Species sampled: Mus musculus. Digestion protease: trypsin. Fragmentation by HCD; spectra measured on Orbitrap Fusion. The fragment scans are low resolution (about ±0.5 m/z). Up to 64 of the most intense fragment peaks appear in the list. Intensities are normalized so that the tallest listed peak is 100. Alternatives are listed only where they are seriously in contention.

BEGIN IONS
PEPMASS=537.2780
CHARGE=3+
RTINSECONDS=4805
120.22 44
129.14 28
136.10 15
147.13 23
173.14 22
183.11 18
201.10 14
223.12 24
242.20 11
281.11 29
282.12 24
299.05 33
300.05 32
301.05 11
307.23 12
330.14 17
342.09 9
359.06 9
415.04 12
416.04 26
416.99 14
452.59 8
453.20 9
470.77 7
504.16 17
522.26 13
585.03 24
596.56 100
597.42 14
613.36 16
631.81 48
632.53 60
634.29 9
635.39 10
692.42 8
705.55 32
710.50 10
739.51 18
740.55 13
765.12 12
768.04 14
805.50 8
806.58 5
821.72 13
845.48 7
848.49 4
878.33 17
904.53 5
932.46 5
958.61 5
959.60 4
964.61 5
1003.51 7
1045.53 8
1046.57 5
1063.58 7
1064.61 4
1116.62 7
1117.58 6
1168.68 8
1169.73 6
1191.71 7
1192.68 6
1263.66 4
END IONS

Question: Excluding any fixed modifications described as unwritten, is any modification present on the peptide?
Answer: Modifications to report: none.

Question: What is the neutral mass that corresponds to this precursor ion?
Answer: 1608.812 Da, obtained as 3 × (m/z − 1.00728).

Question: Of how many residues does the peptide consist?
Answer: Residues: 14.

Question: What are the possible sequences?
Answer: EAFAGDDVIREFLK
Est. probability: 99%

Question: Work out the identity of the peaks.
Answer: 147.13 -> y1, 692.42 -> y5, 805.50 -> y6, 904.53 -> y7, 453.20 -> y7++, 1191.71 -> y10, 596.56 -> y10++, 631.81 -> y11++, 705.55 -> y12++, 470.77 -> y12+++, 201.10 -> b2, 129.14 -> y1-H2O, 242.20 -> y2-H2O, 1116.62 -> y9-H2O, 183.11 -> b2-H2O, 330.14 -> b3-H2O, 173.14 -> a2, 120.22 -> immonium F, 806.58 -> y6 isotope, 1117.58 -> y9-H2O isotope, 1192.68 -> y10 isotope

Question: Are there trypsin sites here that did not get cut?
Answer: 1, C-terminal to R10.